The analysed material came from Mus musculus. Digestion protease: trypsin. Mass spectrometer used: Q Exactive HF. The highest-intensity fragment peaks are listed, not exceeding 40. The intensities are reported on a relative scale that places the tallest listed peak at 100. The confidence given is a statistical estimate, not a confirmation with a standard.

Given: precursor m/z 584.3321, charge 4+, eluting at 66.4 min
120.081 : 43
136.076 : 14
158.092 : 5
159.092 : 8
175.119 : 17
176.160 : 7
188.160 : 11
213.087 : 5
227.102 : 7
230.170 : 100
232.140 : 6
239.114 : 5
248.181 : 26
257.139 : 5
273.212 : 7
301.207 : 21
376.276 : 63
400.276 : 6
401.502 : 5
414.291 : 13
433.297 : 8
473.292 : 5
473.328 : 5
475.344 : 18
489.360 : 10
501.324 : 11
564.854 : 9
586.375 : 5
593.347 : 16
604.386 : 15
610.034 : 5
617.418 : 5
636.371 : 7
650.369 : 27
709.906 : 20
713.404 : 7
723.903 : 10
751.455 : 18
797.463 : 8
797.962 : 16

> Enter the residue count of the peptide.
Residues: 14.

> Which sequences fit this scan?
(+229.16)-AISPDK(+229.16)DNFHFEVK(+229.16) - secure

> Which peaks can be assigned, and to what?
y1 = 376.276, y2 = 475.344, y3 = 604.386, y4 = 751.455, b1 = 301.207, b2 = 414.291, b3 = 501.324, b5 = 713.404, b7²⁺ = 593.347, b8²⁺ = 650.369, b9²⁺ = 723.903, y3-H2O = 586.375, a1 = 273.212, a3 = 473.328, internal-PD = 213.087, internal-DK(+229.16) = 473.292, F immonium = 120.081, intact tag = 230.170

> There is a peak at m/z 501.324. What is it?
The peak at m/z 501.324 is assigned to b3, which represents the first 3 residues (AIS), charge 1+.

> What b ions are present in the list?
b1, b2, b3, b5, b7, b8 and b9.

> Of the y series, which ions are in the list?
y1, y2, y3 and y4.

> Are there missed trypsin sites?
The enzyme failed to cut after K6, giving a count of 1.